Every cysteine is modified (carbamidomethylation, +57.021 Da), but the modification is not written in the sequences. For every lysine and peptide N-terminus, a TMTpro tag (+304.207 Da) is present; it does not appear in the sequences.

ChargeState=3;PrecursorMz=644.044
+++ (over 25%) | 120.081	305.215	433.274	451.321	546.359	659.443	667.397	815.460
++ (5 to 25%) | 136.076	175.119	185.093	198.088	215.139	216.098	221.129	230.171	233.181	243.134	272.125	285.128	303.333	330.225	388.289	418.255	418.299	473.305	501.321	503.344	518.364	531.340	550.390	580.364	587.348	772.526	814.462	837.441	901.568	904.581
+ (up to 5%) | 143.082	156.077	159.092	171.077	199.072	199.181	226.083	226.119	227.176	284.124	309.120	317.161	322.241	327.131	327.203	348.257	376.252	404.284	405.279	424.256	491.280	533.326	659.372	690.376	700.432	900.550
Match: QILLENTFSEK, secure, 99%
Mods: only the fixed ones
Chemical formula: C75[13C]14H146N16[15N]4O26
Calculated mass: 1929.1068 Da
Intensity explained: 60%
Cleavages seen: 9 of 10
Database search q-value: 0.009
Protein: Sacsin (Sacs, D4A1D3)
Taxon: Rattus norvegicus
Interpreted peaks:
546.359: b2
659.443: b3
433.274: b1
451.321: y1
120.081: imm. F
667.397: y3
305.215: whole tag
772.526: b4
243.134: int(LE)
580.364: y2
901.568: b5
814.462: y4
198.088: int(NT-H2O)
518.364: a2
216.098: int(NT)
215.139: int(LE-CO)
405.279: a1
199.181: int(IL-CO)
227.176: int(IL)

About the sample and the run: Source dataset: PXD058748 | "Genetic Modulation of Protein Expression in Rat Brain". Sample from Rattus norvegicus. Conditions of this sample: material: whole brain. Enzyme: trypsin. The mass spectrometer used was Orbitrap Fusion, with HCD as the fragmentation method.